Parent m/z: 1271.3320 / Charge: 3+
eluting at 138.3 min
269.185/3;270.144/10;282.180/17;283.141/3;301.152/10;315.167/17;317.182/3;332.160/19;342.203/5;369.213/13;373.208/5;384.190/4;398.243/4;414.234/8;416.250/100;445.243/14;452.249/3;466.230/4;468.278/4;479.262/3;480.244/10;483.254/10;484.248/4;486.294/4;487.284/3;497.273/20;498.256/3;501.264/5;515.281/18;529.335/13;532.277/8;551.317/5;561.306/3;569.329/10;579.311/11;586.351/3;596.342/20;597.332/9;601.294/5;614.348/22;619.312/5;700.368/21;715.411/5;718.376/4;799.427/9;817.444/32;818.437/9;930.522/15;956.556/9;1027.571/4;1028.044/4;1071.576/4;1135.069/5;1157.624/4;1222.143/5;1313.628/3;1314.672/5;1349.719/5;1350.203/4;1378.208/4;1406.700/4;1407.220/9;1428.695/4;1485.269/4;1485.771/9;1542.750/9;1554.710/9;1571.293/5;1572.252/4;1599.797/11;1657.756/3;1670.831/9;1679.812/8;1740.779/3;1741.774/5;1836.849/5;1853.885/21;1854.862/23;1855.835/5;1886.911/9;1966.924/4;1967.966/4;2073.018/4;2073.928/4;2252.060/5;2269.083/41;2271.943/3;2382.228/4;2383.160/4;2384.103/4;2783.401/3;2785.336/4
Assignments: 270.144 [int. PAT], 282.180 [b3-18], 283.141 [int. VSN-18], 301.152 [int. VSN], 315.167 [int. SNL], 332.160 [int. PAY], 369.213 [b4-18], 373.208 [int. SSVV], 398.243 [y4-18], 414.234 [int. VSNL], 416.250 [y4], 445.243 [int. LPAY], 483.254 [b5-18], 484.248 [b5-17], 501.264 [b5], 529.335 [y5], 532.277 [int. PAYIS], 586.351 [a6], 596.342 [b6-18], 597.332 [b6-17], 614.348 [b6], 715.411 [y6], 956.556 [y8], 1071.576 [y9], 1135.069 [y19^2+], 1314.672 [y11], 1428.695 [y12], 1485.269 [b27^2+], 1485.771 [b27^2+ iso1], 1542.750 [y13], 1599.797 [y28^2+], 1670.831 [y14], 1886.911 [y16], 2073.018 [y17], 2252.060 [y19-17], 2269.083 [y19], 2382.228 [y20]
Leading candidate: VTVSNLPAYISSVVIPVWTDKNNQDDIQWIPATK (0.90)
Theoretical neutral mass: 3810.9832 Da
Error: -2.4 ppm
Explained intensity: 54%
Bonds covered: 16 of 33
Precursor neutral mass: 3810.974 Da
Residues whose order the peaks leave open: V1-N5, P7-V14, P16-V17, T19-D20, Q24-D25, P31-K34

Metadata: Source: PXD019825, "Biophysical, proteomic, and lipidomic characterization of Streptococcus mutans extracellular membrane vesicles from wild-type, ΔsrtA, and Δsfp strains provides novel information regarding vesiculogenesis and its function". Derived from Streptococcus mutans serotype C. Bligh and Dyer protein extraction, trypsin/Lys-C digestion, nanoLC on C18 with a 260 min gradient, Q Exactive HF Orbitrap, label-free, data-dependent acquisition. Experimental condition: material: cytoplasmic membrane; medium: Terleckyj defined medium; genotype: sfp deletion. Proteins were subjected to digestion with trypsin. Instrument = Q Exactive HF.